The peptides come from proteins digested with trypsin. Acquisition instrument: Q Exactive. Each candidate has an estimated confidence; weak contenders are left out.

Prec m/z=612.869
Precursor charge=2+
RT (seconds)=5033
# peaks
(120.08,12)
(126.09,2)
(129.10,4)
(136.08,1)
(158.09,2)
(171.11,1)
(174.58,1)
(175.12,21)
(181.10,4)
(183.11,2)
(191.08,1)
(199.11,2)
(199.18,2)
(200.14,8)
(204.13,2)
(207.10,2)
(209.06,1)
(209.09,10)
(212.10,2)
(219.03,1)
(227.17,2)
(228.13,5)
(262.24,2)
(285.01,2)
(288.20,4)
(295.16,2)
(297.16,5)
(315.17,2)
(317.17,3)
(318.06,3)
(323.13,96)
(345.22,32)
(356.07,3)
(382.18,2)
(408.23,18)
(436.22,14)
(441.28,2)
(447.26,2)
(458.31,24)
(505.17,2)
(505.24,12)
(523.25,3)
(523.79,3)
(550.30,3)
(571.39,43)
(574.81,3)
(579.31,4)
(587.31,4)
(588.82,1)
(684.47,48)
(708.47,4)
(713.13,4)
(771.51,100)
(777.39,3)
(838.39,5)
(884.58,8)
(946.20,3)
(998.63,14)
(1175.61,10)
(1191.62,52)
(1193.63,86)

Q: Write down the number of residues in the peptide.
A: The peptide has 11 residues.

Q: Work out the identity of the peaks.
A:
158.09: y1-NH3
171.11: int(LG)
175.12: y1
199.11: a2
199.18: int(LL-CO)
200.14: int(NL-CO)
209.09: b2-H2O
212.10: int(PN)
227.17: int(LL)
228.13: int(NL)
288.20: y2
297.16: int(NLS-H2O)
315.17: int(NLS)
323.13: b3-H2O
345.22: y3
436.22: b4-H2O
441.28: y4-NH3
458.31: y4
523.25: b5-H2O
571.39: y5
684.47: y6
771.51: y7
998.63: y9

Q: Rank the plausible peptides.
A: EPNLSLLLGIR (very high, 99%)

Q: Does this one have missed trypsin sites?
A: Missed sites: 0.

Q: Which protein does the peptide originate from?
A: Centrosomal protein of 85 kDa-like (CEP85L, Q5SZL2, Homo sapiens), residues 741 to 751 (not unique: other genes encoding it, 1).

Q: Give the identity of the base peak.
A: m/z 771.51 is y7: the last 7 residues (SLLLGIR), charge 1+.

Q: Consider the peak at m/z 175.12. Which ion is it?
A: The peak at m/z 175.12 comes from y1, that is, the last residue (R), charge 1+.